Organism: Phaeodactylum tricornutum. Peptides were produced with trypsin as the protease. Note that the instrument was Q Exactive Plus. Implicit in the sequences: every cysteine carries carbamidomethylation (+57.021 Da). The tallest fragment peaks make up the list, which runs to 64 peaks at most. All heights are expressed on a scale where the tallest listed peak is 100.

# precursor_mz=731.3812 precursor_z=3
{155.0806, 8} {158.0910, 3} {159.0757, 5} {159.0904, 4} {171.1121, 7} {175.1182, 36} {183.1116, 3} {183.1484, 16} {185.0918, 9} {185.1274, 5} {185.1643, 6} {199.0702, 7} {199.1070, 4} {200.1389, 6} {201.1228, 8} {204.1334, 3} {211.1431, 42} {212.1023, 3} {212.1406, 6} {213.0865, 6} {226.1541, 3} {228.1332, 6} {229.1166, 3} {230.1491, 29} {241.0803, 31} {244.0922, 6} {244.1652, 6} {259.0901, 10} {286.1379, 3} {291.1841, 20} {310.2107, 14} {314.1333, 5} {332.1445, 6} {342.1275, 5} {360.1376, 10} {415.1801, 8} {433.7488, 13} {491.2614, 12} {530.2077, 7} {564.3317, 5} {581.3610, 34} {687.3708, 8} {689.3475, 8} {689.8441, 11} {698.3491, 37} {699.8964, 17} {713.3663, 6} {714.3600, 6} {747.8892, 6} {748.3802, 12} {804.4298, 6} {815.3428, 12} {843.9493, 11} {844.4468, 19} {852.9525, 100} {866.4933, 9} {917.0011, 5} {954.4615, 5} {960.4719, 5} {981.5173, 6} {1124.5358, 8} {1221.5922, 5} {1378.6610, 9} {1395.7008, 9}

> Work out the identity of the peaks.
175.1182 -> y1, 581.3610 -> y4, 291.1841 -> y4++, 866.4933 -> y7, 433.7488 -> y7++, 981.5173 -> y8, 491.2614 -> y8++, 1395.7008 -> y12, 698.3491 -> y12++, 747.8892 -> y13++, 804.4298 -> y14++, 852.9525 -> y15++, 917.0011 -> y16++, 259.0901 -> b2, 360.1376 -> b3, 158.0910 -> y1-NH3, 564.3317 -> y4-NH3, 1378.6610 -> y12-NH3, 689.3475 -> y12-H2O++, 689.8441 -> y12-NH3++, 843.9493 -> y15-H2O++, 844.4468 -> y15-NH3++, 241.0803 -> b2-H2O, 342.1275 -> b3-H2O, 332.1445 -> a3, 171.1121 -> internal AV, 183.1484 -> internal PL-CO, 199.1070 -> internal PT, 211.1431 -> internal PL, 212.1406 -> internal TK-H2O, 226.1541 -> internal KP, 230.1491 -> internal TK, 286.1379 -> internal DAV, 310.2107 -> internal PLV, 415.1801 -> internal PTTD, 530.2077 -> internal PTTDD

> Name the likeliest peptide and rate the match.
#1 [+42.0106]-SETKPLVPTTDDAVDHLRR: confident

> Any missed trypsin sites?
1 left uncut: after R18.

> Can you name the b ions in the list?
b2 and b3.

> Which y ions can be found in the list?
y1, y4, y7, y8, y12, y13, y14, y15 and y16.

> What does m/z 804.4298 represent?
m/z 804.4298 is due to y14++, that is, the last 14 residues (LVPTTDDAVDHLRR), charge 2+.